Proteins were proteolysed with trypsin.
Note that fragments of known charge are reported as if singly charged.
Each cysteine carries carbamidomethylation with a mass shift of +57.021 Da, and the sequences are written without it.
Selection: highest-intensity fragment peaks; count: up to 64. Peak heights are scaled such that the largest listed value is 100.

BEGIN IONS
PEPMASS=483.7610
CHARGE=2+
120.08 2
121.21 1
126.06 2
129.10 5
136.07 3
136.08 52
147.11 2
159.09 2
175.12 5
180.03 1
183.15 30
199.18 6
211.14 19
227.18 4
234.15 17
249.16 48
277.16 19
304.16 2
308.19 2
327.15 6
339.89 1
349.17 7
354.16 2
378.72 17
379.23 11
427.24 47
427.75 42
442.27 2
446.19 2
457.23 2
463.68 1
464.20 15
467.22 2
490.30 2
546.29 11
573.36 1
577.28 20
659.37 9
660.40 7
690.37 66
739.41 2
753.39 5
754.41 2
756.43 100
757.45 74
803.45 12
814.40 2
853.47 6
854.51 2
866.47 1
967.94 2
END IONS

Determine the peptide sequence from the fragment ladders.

The precursor at m/z 483.7610, charge 2+, has a neutral mass of 965.507 Da.

The y-ion series, read from the C-terminus, with a start of 19.018 (water plus a proton):
y1 147.11: +128.09 = K
y2 234.15: +87.04 = S
y3 349.17: +115.02 = D
y4 464.20: +115.03 = D
y5 577.28: +113.08 = L/I
y6 690.37: +113.09 = L/I
y7 803.45: +113.08 = L/I
Subtracting the last y ion from MH+: 163.06 = Y

Record: peptide YLLLDDSK, matched; mass 965.507 Da, calculated. The ladders do not distinguish L from I.

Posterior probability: 99%
Identified fragments:
  147.11 y1
  234.15 y2
  349.17 y3
  464.20 y4
  577.28 y5
  690.37 y6
  803.45 y7
  277.16 b2
  129.10 y1-H2O
  446.19 y4-H2O
  249.16 a2
  136.08 Imm-Y